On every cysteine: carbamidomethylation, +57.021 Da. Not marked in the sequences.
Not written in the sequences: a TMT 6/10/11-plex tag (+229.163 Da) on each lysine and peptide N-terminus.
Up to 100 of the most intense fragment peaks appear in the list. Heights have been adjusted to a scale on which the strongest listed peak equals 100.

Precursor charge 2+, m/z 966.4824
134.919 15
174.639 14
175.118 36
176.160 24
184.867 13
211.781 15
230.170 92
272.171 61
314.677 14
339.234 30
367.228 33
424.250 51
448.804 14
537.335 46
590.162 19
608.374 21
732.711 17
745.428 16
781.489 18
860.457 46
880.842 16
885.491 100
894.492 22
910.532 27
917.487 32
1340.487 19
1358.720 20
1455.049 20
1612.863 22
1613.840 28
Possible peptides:
1. HGLAHDEM(ox)KS(ph)PR [0.99]
Modified residues: oxidation on M8 and phosphorylation on S10
Precursor error: +0.6 ppm
Cleavages seen: 8 of 11
Source protein: Thyroid hormone receptor-associated protein 3 (THRAP3, Q9Y2W1)
Protein's organism: Homo sapiens
Residues whose order the peaks leave open: E7-S10
Annotation: 230.17 whole tag, 272.17 y2, 424.25 b2, 860.46 b6, 537.34 b3, 175.12 y1, 367.23 b1, 917.49 precursor-H3PO4^2, 339.23 a1, 608.37 b4, 745.43 b5

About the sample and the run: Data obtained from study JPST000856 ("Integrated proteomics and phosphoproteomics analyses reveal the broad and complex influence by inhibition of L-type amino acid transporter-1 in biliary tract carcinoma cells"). The analysed material came from Homo sapiens. The sample: strain: KKU-213; material: biliary tract cancer cells; extract: IMAC phosphopeptide enrichment. Protease used: trypsin. Acquisition was done on Q Exactive.